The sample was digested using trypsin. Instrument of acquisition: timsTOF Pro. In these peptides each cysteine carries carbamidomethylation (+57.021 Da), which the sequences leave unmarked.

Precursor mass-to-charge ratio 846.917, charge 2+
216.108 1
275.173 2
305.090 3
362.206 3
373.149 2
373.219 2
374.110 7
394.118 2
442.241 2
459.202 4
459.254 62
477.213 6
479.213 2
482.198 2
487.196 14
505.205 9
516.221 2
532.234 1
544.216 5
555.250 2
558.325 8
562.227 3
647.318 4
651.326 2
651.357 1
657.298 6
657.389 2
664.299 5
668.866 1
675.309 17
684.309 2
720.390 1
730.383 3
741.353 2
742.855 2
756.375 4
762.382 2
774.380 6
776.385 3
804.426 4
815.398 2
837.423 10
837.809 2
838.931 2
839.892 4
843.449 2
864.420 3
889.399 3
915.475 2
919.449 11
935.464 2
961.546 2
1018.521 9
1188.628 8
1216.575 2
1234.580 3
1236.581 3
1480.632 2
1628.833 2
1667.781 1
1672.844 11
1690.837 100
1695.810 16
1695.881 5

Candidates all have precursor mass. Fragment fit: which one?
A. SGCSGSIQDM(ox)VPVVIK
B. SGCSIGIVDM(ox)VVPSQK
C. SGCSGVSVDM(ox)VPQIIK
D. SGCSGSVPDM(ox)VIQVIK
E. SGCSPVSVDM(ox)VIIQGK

Answer: B
Compare the matched b and y ions: 2 for A, 17 for B, 2 for C, 3 for D and 2 for E.

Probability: 99%
Annotated peaks: y2 (275.173), y3 (362.206), y4 (459.254), y5 (558.325), y6 (657.389), y7 (804.426), y8 (919.449), y9 (1018.521), y11 (1188.628), y12(2+) (651.357), b3 (305.090), b5 (505.205), b6 (562.227), b7 (675.309), b8 (774.380), b9 (889.399), b12 (1234.580), b4-H2O (374.110), b5-H2O (487.196), b6-H2O (544.216), b7-H2O (657.298), b8-H2O (756.375), b12-H2O (1216.575), a5 (477.213), a7 (647.318)